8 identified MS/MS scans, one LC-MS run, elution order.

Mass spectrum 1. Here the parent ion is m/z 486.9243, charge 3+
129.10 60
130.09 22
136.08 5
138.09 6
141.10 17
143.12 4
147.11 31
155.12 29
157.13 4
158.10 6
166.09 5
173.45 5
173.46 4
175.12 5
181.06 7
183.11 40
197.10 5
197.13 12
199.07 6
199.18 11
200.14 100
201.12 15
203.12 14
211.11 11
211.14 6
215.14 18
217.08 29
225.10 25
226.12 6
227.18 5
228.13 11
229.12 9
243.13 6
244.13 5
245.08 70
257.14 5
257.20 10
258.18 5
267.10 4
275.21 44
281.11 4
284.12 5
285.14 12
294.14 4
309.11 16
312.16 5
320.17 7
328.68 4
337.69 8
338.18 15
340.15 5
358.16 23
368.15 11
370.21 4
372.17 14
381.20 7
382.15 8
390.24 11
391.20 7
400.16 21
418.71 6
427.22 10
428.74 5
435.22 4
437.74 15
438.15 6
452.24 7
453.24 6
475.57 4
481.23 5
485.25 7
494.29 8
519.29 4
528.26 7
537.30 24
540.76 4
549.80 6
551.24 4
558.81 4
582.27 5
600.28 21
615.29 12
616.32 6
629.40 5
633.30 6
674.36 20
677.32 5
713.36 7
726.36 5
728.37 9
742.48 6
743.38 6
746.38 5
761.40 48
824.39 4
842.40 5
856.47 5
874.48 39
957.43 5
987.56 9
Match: NLDEILSHFDKK
Probability correct: 99%
Explained intensity: 51%
Protein's organism: Fusobacterium nucleatum
Observed mass: 1457.751 Da
Identified fragments: 147.11 (y1), 275.21 (y2), 390.24 (y3), 537.30 (y4), 674.36 (y5), 337.69 (y5^2), 761.40 (y6), 381.20 (y6^2), 874.48 (y7), 437.74 (y7^2), 987.56 (y8), 494.29 (y8^2), 558.81 (y9^2), 616.32 (y10^2), 228.13 (b2), 129.10 (y1-18), 130.09 (y1-17), 257.20 (y2-18), 258.18 (y2-17), 519.29 (y4-18), 328.68 (y5-18^2), 743.38 (y6-18), 856.47 (y7-18), 428.74 (y7-18^2), 549.80 (y9-18^2), 211.11 (b2-17), 200.14 (a2), 320.17 (int. LSH-18), 338.18 (int. LSH), 340.15 (int. LDE-18), 358.16 (int. LDE), 372.17 (int. SHF), 391.20 (int. FDK), 400.16 (int. HFD), 485.25 (int. LSHF), 528.26 (int. HFDK)

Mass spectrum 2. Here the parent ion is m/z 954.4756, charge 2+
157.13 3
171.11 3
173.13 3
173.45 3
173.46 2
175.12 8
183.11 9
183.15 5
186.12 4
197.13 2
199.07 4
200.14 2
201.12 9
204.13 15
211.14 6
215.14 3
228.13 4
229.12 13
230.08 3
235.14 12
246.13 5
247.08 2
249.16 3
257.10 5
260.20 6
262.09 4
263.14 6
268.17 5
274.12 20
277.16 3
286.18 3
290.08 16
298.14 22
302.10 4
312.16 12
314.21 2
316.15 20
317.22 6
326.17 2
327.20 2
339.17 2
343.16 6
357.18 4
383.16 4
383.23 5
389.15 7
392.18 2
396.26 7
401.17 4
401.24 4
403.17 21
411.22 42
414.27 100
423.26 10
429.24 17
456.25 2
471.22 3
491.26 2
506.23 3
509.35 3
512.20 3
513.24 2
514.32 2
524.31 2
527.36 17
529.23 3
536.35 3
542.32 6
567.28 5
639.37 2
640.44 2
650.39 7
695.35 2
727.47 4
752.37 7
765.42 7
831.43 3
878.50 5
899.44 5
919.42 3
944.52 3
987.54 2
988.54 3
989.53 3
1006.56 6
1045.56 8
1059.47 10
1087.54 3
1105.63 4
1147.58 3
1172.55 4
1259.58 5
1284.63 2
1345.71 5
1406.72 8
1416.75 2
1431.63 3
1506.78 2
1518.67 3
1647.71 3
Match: IC[Carbamidomethyl]EVGDEVQIDNIYLK
Probability correct: 99%
Explained intensity: 16%
Protein's organism: Fusobacterium nucleatum
Observed mass: 1906.937 Da
Identified fragments: 260.20 (y2), 423.26 (y3), 536.35 (y4), 650.39 (y5), 765.42 (y6), 878.50 (y7), 1006.56 (y8), 1105.63 (y9), 1406.72 (y12), 274.12 (b2), 403.17 (b3), 988.54 (y8-18), 989.53 (y8-17), 695.35 (y12-17^2), 246.13 (a2)

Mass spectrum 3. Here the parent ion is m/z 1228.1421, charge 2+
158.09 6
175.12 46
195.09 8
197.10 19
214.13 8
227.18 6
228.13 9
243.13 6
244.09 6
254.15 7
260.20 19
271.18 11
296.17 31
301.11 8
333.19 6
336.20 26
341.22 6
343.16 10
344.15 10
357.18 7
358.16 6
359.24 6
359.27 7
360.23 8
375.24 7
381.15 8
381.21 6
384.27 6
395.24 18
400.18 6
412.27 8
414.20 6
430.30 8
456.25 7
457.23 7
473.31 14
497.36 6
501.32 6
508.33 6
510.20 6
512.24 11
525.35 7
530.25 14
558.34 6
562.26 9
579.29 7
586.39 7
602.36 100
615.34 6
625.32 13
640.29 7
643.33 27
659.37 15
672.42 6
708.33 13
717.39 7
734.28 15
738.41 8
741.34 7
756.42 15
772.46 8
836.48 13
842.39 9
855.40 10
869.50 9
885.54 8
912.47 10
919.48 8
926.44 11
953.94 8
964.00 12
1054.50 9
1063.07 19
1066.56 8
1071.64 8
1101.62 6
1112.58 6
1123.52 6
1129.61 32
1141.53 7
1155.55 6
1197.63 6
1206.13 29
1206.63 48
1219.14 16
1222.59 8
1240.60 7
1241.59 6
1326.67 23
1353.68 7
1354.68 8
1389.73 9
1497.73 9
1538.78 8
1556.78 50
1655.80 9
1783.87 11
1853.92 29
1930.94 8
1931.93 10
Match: GRVVIFGAGTGNPYFTTDTAAALR
Probability correct: 99%
Explained intensity: 40%
Protein's organism: Fusobacterium nucleatum
Observed mass: 2454.270 Da
Identified fragments: 175.12 (y1), 359.24 (y3), 501.32 (y5), 602.36 (y6), 717.39 (y7), 919.48 (y9), 1066.56 (y10), 1326.67 (y12), 1497.73 (y14), 1655.80 (y16), 1783.87 (y18), 1930.94 (y19), 214.13 (b2), 412.27 (b4), 525.35 (b5), 672.42 (b6), 1129.61 (b12), 1389.73 (b14), 1853.92 (b18), 158.09 (y1-17), 271.18 (y2-17), 197.10 (b2-17), 296.17 (b3-17), 395.24 (b4-17), 508.33 (b5-17), 1112.58 (b12-17), 384.27 (a4), 497.36 (a5), 1101.62 (a12), 1219.14 (precursor-18^2), 1931.93 (y19 M+1)

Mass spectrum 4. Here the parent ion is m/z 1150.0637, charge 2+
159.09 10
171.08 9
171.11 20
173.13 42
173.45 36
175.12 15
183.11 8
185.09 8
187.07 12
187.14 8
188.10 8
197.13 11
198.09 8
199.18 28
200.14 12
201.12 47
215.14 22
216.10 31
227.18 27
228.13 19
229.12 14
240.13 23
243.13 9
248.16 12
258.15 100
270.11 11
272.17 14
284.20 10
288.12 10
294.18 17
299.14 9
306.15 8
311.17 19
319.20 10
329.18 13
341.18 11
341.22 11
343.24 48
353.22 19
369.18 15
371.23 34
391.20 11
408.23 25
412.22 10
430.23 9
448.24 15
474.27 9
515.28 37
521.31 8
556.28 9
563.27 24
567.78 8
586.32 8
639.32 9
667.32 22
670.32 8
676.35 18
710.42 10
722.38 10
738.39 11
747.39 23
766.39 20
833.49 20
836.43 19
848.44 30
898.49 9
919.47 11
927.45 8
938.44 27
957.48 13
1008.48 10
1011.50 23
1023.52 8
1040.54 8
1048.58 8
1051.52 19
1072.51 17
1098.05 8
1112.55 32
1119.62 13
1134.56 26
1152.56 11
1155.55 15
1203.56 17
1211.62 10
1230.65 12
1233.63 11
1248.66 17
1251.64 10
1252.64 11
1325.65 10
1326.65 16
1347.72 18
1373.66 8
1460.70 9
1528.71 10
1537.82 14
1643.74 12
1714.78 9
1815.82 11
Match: SIGIITADSDDVTYTALDEATK
Probability correct: 99%
Explained intensity: 38%
Protein's organism: Fusobacterium nucleatum
Observed mass: 2298.113 Da
Identified fragments: 248.16 (y2), 319.20 (y3), 448.24 (y4), 563.27 (y5), 676.35 (y6), 747.39 (y7), 848.44 (y8), 1011.50 (y9), 1112.55 (y10), 1211.62 (y11), 1326.65 (y12), 1528.71 (y14), 1643.74 (y15), 1714.78 (y16), 1815.82 (y17), 201.12 (b2), 258.15 (b3), 371.23 (b4), 430.23 (y4-18), 1098.05 (y21-17^2), 183.11 (b2-18), 240.13 (b3-18), 353.22 (b4-18), 173.13 (a2), 343.24 (a4), 270.11 (int. TAD-18), 284.20 (int. IGI), 288.12 (int. TAD)

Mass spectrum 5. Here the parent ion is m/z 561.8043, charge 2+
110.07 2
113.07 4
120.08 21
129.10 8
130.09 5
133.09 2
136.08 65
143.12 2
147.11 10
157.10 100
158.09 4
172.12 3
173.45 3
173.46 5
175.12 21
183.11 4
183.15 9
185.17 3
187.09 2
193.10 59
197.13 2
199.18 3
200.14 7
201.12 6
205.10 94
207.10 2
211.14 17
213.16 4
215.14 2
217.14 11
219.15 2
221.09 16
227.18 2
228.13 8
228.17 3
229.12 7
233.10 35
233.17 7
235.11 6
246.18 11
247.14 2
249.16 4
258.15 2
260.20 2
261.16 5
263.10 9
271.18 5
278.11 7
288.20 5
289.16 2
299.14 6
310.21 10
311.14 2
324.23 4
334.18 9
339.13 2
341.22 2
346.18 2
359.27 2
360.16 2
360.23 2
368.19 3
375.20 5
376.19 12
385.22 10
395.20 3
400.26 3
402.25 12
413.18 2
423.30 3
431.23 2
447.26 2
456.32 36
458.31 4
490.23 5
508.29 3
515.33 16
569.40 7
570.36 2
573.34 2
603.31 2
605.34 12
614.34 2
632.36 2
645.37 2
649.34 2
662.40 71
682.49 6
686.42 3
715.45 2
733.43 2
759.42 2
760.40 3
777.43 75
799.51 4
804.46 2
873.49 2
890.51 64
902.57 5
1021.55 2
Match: TMIDFINIR
Probability correct: 99%
Explained intensity: 50%
Protein's organism: Fusobacterium nucleatum
Observed mass: 1121.594 Da
Identified fragments: 175.12 (y1), 288.20 (y2), 402.25 (y3), 515.33 (y4), 662.40 (y5), 777.43 (y6), 890.51 (y7), 1021.55 (y8), 233.10 (b2), 346.18 (b3), 158.09 (y1-17), 271.18 (y2-17), 385.22 (y3-17), 645.37 (y5-17), 759.42 (y6-18), 760.40 (y6-17), 873.49 (y7-17), 205.10 (a2), 200.14 (int. IN-28), 201.12 (int. ID-28), 228.13 (int. IN), 229.12 (int. ID), 233.17 (int. FI-28), 235.11 (int. DF-28), 261.16 (int. FI), 263.10 (int. DF), 341.22 (int. INI), 360.16 (int. MID), 375.20 (int. FIN), 376.19 (int. IDF), 490.23 (int. DFIN), 120.08 (Imm-F)
Looks chimeric with: KLASGIYAYLPLGYR (3+), giving 395.20 (y3), 400.26 (b4), 508.29 (y4), 570.36 (b6), 605.34 (y5), 733.43 (b7), 804.46 (b8)

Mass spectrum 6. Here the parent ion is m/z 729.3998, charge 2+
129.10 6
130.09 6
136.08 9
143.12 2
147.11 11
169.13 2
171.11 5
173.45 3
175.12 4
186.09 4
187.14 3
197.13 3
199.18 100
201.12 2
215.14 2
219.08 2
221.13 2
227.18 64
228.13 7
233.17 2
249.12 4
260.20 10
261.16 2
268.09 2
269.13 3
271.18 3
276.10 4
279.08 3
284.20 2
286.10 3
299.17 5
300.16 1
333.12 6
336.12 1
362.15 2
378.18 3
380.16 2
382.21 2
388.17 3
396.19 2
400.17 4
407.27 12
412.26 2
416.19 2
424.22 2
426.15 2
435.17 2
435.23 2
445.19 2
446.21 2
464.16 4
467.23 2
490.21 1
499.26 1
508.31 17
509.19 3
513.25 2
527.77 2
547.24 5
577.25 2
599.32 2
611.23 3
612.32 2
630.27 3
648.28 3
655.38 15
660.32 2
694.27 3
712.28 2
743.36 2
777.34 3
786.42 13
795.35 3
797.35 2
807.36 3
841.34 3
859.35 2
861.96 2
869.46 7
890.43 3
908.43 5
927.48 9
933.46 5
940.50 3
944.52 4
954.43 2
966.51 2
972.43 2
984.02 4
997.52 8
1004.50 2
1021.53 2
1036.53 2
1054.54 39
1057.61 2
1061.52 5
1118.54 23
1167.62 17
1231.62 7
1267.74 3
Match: ILIGGAM[Oxidation]MFTFLK
Probability correct: 98%
Explained intensity: 73%
Protein's organism: Fusobacterium nucleatum
Observed mass: 1456.785 Da
Identified fragments: 147.11 (y1), 260.20 (y2), 407.27 (y3), 508.31 (y4), 655.38 (y5), 786.42 (y6), 933.46 (y7), 467.23 (y7^2), 1004.50 (y8), 1061.52 (y9), 1118.54 (y10), 1231.62 (y11), 227.18 (b2), 129.10 (y1-18), 130.09 (y1-17), 869.46 (y7-64), 435.23 (y7-64^2), 940.50 (y8-64), 997.52 (y9-64), 1054.54 (y10-64), 1167.62 (y11-64), 199.18 (a2), 143.12 (int. IG-28), 171.11 (int. IG), 186.09 (int. GGA), 219.08 (int. AM[Oxidation]), 221.13 (int. FT-28), 228.13 (int. IGG), 233.17 (int. FL-28), 249.12 (int. FT), 261.16 (int. FL), 276.10 (int. GAM[Oxidation]), 279.08 (int. M[Oxidation]M), 284.20 (int. LIG), 299.17 (int. IGGA), 333.12 (int. GGAM[Oxidation]), 362.15 (int. MFT-18), 378.18 (int. FTF-18), 380.16 (int. MFT), 396.19 (int. FTF), 426.15 (int. M[Oxidation]MF)

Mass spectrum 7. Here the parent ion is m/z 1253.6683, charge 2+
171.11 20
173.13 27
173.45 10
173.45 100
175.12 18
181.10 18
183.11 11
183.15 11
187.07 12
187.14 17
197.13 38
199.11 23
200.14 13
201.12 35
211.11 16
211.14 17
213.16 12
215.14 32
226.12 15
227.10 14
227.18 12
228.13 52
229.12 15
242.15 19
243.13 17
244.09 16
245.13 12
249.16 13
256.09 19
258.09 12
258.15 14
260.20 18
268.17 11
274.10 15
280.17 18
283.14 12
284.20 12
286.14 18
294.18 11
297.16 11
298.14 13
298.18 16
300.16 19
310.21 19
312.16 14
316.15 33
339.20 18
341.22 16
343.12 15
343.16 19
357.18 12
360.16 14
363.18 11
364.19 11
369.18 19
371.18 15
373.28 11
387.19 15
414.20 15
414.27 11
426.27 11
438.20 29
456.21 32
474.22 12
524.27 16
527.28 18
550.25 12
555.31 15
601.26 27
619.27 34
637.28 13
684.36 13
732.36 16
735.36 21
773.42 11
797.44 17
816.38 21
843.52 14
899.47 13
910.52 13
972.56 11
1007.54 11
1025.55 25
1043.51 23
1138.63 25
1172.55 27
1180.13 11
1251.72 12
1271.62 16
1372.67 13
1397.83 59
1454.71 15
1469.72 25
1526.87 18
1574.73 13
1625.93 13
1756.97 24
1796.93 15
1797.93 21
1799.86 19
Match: SIDASYIMVEPLSKEEILDLLK
Probability correct: 99%
Explained intensity: 31%
Protein's organism: Fusobacterium nucleatum
Observed mass: 2505.322 Da
Identified fragments: 260.20 (y2), 373.28 (y3), 843.52 (y7), 972.56 (y8), 1397.83 (y12), 1526.87 (y13), 1625.93 (y14), 1756.97 (y15), 201.12 (b2), 316.15 (b3), 387.19 (b4), 474.22 (b5), 637.28 (b6), 183.11 (b2-18), 298.14 (b3-18), 369.18 (b4-18), 456.21 (b5-18), 619.27 (b6-18), 732.36 (b7-18), 173.13 (a2), 256.09 (int. DAS-18), 274.10 (int. DAS), 280.17 (int. PLS-18), 298.18 (int. PLS), 300.16 (int. IDA), 360.16 (int. MVE), 364.19 (int. SYI), 426.27 (int. PLSK), 555.31 (int. PLSKE), 684.36 (int. PLSKEE)

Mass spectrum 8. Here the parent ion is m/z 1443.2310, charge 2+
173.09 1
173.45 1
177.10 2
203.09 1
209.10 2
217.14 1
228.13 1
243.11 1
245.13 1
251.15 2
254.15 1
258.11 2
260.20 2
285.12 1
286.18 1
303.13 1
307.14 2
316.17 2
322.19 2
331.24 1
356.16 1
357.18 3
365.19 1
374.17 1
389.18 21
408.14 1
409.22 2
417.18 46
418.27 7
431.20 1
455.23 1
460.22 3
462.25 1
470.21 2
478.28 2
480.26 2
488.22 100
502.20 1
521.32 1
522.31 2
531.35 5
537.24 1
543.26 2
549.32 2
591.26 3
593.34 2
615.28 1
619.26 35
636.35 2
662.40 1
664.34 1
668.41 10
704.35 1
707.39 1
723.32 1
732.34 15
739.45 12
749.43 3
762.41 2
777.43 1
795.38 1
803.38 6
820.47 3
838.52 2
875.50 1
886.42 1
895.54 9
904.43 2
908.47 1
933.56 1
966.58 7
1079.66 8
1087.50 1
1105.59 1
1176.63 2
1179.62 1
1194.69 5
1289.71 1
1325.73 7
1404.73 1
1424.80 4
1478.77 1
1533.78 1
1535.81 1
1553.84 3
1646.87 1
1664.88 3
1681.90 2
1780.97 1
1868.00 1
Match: [Gln->pyro-Glu]-QTGFAMLATNSVQEVMDLAGVAHLSALK
Probability correct: 99%
Explained intensity: 86%
Protein's organism: Fusobacterium nucleatum
Observed mass: 2884.447 Da
Identified fragments: 260.20 (y2), 331.24 (y3), 418.27 (y4), 531.35 (y5), 668.41 (y6), 739.45 (y7), 838.52 (y8), 895.54 (y9), 966.58 (y10), 1079.66 (y11), 1194.69 (y12), 1325.73 (y13), 1424.80 (y14), 1553.84 (y15), 777.43 (y15^2), 1681.90 (y16), 1780.97 (y17), 1868.00 (y18), 417.18 (b4), 488.22 (b5), 619.26 (b6), 732.34 (b7), 803.38 (b8), 904.43 (b9), 1664.88 (y16-17), 470.21 (b5-18), 886.42 (b9-18), 1087.50 (b11-18), 389.18 (a4), 460.22 (a5), 591.26 (a6), 704.35 (a7), 173.09 (int. AT), 203.09 (int. AM), 209.10 (int. AH), 217.14 (int. ML-28), 228.13 (int. VQ), 245.13 (int. ML), 251.15 (int. HL), 258.11 (int. QE), 285.12 (int. TNS-18), 286.18 (int. LAT), 303.13 (int. TNS), 316.17 (int. AML), 322.19 (int. AHL), 357.18 (int. VQE), 365.19 (int. GVAH), 374.17 (int. ATNS), 409.22 (int. AHLS), 431.20 (int. MDLA)

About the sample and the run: Source species: Fusobacterium nucleatum subsp. nucleatum ATCC 23726. Conditions of this sample: strain: ATCC 23726; material: cells; genome: NZ_CP028109.1. Enzymatic digestion was performed using trypsin. MS instrument: Orbitrap Fusion | fragmentation: HCD.